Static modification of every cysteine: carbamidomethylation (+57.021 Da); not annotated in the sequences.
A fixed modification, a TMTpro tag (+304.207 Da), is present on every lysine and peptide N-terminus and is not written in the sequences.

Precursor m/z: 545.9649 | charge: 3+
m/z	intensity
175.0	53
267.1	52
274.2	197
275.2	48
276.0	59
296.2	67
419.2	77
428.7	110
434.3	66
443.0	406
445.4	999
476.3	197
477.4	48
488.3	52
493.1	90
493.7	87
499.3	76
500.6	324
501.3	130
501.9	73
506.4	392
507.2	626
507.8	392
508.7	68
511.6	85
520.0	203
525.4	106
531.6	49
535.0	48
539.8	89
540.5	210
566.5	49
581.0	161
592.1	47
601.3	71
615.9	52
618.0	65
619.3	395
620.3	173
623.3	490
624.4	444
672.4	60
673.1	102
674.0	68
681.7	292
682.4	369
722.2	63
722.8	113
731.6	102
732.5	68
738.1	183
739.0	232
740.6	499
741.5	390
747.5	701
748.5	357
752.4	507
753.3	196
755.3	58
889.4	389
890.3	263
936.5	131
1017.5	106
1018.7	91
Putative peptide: NSIQHEFSLTR, probability 0.99
Modified residues: only the fixed ones | Chemical formula: C65[13C]7H115N19[15N]2O22 | Theoretical neutral mass: 1634.8701 Da | Share of listed intensity explained: 53% | Bonds covered: 9 of 10 | From protein: Thy-1 membrane glycoprotein (Thy1, P01831) | Species: Mus musculus | Measured neutral mass: 1634.873 Da
Annotated peaks:
175.0	53	y1
267.1	52	?
274.2	197	?
275.2	48	?
276.0	59	y2
296.2	67	?
419.2	77	b1
428.7	110	?
434.3	66	?
443.0	406	b5 2+
445.4	999	y7 2+
476.3	197	y4
477.4	48	y4 isotope
488.3	52	b2-H2O
493.1	90	?
493.7	87	?
499.3	76	?
500.6	324	?
501.3	130	?
501.9	73	?
506.4	392	b2
507.2	626	b6 2+
507.8	392	?
508.7	68	?
511.6	85	?
520.0	203	?
525.4	106	?
531.6	49	?
535.0	48	?
539.8	89	?
540.5	210	?
566.5	49	?
581.0	161	b7 2+
592.1	47	?
601.3	71	b3-H2O
615.9	52	?
618.0	65	?
619.3	395	b3
620.3	173	b3 isotope
623.3	490	y5
624.4	444	?
672.4	60	?
673.1	102	?
674.0	68	?
681.7	292	?
682.4	369	?
722.2	63	?
722.8	113	?
731.6	102	b10 2+
732.5	68	?
738.1	183	?
739.0	232	?
740.6	499	?
741.5	390	?
747.5	701	b4
748.5	357	b4 isotope
752.4	507	y6
753.3	196	y6 isotope
755.3	58	?
889.4	389	y7
890.3	263	y7 isotope
936.5	131	?
1017.5	106	y8
1018.7	91	?

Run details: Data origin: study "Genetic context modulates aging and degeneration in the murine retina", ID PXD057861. The sample is from Mus musculus. Sample conditions: material: retina; mixed conditions: nine mouse strains at 4, 12 and 18 months, both sexes, plus pooled carrier channel. Digestion of the proteins employed trypsin. The instrument was Orbitrap Eclipse, and the fragmentation method was CID. Fragment masses are of low resolution, good to about 0.5 m/z.